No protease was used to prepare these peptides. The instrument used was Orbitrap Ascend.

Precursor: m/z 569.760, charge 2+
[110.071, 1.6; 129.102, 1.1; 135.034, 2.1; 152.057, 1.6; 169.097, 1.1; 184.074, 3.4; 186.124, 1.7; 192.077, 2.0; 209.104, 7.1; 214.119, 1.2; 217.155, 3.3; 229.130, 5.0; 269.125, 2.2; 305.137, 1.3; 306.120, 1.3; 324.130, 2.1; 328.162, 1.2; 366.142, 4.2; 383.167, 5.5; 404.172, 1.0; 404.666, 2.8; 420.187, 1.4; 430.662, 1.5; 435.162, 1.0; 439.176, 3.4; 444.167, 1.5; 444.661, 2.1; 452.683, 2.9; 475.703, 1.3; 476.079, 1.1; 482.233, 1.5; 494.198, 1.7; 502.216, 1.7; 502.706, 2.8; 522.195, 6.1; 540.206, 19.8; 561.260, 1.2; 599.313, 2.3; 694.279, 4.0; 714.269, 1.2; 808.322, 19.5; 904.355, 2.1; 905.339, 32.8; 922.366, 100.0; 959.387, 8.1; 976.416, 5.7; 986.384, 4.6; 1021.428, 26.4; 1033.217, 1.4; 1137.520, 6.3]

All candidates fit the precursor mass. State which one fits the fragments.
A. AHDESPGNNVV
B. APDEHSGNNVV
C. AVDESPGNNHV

AHDESPGNNVV, choice A. b and y ions that find a matching peak: 10 for A, 7 for B and 2 for C.

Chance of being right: 0.99
Fragment matches:
217.155  y2
599.313  y6
209.104  b2
324.130  b3
540.206  b5
694.279  b7
808.322  b8
404.666  b8^2+
922.366  b9
1021.428  b10
306.120  b3-H2O
435.162  b4-H2O
522.195  b5-H2O
904.355  b9-H2O
905.339  b9-NH3
452.683  b9-H2O^2+
502.216  b10-H2O^2+
502.706  b10-NH3^2+
186.124  internal NV-CO
214.119  internal NV
269.125  internal PGN
328.162  internal NNV
383.167  internal PGNN
482.233  internal PGNNV
110.071  Imm-H